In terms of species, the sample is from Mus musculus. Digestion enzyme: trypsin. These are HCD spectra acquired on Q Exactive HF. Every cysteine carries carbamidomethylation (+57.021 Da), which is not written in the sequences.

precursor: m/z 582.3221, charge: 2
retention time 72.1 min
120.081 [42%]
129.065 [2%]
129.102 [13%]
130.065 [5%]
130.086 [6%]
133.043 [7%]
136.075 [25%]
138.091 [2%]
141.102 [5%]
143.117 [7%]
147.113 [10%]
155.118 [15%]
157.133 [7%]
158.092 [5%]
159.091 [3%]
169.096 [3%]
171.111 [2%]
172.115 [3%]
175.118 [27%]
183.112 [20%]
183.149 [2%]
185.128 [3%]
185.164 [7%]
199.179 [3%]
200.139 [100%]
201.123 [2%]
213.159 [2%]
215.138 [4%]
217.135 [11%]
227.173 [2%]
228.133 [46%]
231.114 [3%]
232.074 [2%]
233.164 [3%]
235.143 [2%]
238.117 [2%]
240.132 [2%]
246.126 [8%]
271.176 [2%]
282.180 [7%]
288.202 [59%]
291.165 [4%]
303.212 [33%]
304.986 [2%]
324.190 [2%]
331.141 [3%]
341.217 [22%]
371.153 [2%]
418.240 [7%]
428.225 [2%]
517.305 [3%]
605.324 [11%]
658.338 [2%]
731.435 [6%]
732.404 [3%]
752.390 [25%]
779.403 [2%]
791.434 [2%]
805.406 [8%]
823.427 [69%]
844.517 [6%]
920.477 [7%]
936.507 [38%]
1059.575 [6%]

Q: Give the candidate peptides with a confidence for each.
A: NLIAFTTDLR - 0.99

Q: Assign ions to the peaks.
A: 120.081 is immonium F, 157.133 is internal IA-CO, 158.092 is y1-NH3, 175.118 is y1, 185.128 is internal IA, 199.179 is internal LI-CO, 200.139 is a2, 227.173 is internal LI, 228.133 is b2, 271.176 is y2-NH3, 288.202 is y2, 324.190 is b3-NH3, 341.217 is b3, 605.324 is y5, 752.390 is y6, 823.427 is y7, 936.507 is y8

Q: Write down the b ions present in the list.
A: b2 and b3.

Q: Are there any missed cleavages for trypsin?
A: Missed sites: 0.

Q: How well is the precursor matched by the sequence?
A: Calc. m/z 582.3246, error -4.3 ppm.

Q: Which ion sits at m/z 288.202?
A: The peak at m/z 288.202 is y2: the last 2 residues (LR), charge 1+.